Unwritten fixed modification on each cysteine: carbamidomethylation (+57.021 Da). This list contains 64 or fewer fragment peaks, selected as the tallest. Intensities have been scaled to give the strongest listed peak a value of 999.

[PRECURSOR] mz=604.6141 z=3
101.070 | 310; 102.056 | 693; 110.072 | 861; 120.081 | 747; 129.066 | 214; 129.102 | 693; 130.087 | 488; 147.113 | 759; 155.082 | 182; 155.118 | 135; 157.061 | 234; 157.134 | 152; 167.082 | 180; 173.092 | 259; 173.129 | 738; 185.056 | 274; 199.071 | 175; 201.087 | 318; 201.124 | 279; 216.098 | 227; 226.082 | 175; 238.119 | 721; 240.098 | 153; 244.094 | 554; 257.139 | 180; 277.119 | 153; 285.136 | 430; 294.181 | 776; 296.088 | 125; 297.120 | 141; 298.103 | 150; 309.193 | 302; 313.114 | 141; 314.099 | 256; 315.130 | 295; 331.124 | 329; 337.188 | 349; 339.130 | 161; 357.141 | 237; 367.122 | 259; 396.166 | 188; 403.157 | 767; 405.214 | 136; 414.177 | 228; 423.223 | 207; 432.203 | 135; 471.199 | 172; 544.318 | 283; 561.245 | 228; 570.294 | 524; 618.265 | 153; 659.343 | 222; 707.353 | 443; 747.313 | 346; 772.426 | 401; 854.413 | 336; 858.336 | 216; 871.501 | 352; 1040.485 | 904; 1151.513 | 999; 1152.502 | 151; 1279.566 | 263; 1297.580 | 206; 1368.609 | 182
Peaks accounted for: 147.113 [y1]; 294.181 [y2]; 423.223 [y3]; 570.294 [y4]; 707.353 [y5]; 854.413 [y6]; 1040.485 [y8]; 1297.580 [y10]; 1368.609 [y11]; 201.124 [b2]; 129.102 [y1-H2O]; 130.087 [y1-NH3]; 405.214 [y3-H2O]; 1151.513 [y9-NH3]; 1279.566 [y10-H2O]; 173.129 [a2]; 173.092 [int. EA-CO]; 201.087 [int. EA]; 216.098 [int. NE-CO]; 226.082 [int. NE-H2O]; 244.094 [int. NE]; 257.139 [int. FH-CO]; 277.119 [int. EF]; 285.136 [int. FH]; 297.120 [int. NEA-H2O]; 313.114 [int. SNE-H2O]; 315.130 [int. NEA]; 331.124 [int. SNE]; 396.166 [int. EFH-H2O]; 414.177 [int. EFH]; 432.203 [int. FHF]; 471.199 [int. GEFH]; 561.245 [int. EFHF]; 101.070 [Imm-Q]; 102.056 [Imm-E]; 110.072 [Imm-H]; 120.081 [Imm-F]
Rank 1: LSNEAEQGEFHFEFK (confidence 99%)
Modified residues: none | Calculated mass: 1810.8162 Da | Explained intensity: 67% | Backbone bonds with an ion: 10 of 14 | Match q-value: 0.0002 | From protein: DNA-directed RNA polymerase subunit alpha (rpoA, S6A255) | Order not fixed by the main ion series: L1-S2, N3-E4, E6-Q7, G8-E9

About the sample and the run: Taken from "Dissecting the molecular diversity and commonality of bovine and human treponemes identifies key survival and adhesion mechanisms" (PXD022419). Sample conditions: organism: Treponema pedis; material: cell pellet. The sample was digested using trypsin. Instrument used: Q Exactive.